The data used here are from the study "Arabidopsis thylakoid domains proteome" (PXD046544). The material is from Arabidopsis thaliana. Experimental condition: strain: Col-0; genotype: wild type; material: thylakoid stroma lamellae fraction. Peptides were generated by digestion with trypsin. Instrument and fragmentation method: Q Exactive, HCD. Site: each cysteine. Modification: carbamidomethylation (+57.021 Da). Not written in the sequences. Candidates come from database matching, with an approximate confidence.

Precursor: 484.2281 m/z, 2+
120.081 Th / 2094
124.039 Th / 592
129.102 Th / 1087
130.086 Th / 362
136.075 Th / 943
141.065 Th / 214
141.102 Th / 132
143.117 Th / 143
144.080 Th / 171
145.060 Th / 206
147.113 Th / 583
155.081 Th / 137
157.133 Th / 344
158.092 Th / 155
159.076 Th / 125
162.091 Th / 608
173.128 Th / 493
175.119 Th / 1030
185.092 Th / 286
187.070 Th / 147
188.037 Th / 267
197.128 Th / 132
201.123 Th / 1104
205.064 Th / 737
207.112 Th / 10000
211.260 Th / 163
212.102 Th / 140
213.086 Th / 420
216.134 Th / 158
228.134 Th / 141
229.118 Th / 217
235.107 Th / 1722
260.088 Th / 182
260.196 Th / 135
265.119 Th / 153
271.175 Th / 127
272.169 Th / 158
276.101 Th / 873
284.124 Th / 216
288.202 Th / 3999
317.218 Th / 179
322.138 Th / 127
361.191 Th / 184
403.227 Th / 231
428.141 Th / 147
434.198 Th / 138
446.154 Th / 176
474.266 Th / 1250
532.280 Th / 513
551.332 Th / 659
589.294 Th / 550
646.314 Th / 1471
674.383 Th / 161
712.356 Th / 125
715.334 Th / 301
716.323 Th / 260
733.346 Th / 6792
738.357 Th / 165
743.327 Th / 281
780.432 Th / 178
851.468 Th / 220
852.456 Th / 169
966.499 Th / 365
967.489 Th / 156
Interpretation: SFSGDADLR
Conf.: 99%
Formula: C40H62N12O16
Monoisotopic mass: 966.4407 Da
Error: +1.0 ppm
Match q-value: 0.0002
Order not fixed by the main ion series: S1-F2
Fragment annotation:
120.081,F immonium
145.060,int. SG
158.092,y1-17
159.076,int. DA-28
175.119,y1
187.070,int. DA
201.123,int. DL-28
207.112,a2
229.118,int. DL
235.107,b2
260.088,int. SGD
271.175,y2-17
288.202,y2
322.138,b3
403.227,y3
474.266,y4
589.294,y5
646.314,y6
715.334,y7-18
716.323,y7-17
733.346,y7